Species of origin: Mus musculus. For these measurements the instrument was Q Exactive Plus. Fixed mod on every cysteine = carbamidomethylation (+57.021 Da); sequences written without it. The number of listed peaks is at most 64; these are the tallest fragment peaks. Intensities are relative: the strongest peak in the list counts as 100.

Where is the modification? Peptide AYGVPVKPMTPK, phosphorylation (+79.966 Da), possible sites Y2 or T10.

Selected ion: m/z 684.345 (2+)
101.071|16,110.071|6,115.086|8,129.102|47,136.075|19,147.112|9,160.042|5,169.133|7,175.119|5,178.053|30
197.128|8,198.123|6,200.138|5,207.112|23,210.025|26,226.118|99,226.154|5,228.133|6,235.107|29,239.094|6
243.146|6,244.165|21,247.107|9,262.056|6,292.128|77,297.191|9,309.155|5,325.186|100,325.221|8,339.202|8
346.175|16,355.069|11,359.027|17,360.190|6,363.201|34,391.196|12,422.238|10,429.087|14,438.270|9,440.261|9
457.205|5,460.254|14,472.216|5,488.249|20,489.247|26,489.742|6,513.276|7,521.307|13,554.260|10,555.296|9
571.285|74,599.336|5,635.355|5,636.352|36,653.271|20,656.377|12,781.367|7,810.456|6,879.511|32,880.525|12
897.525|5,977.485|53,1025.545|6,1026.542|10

Localized to T10: AYGVPVKPMT(+79.97)PK. A modification at T10 accounts for b2 at 235.107, b3 at 292.128 and y8 at 977.485, whereas one at Y2 does not.

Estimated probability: 0.99
Peak annotations:
147.112 → y1
244.165 → y2
653.271 → y5
781.367 → y6
977.485 → y8
489.247 → y8++
235.107 → b2
292.128 → b3
391.196 → b4
488.249 → b5
129.102 → y1-H2O
226.154 → y2-H2O
555.296 → y5-H3PO4
879.511 → y8-H3PO4
440.261 → y8-H3PO4++
1026.542 → b10-H3PO4
207.112 → a2
363.201 → a4
460.254 → a5
635.355 → precursor-H3PO4++
325.221 → PVK internal
136.075 → imm Y
489.742 → y8++ isotope
880.525 → y8-H3PO4 isotope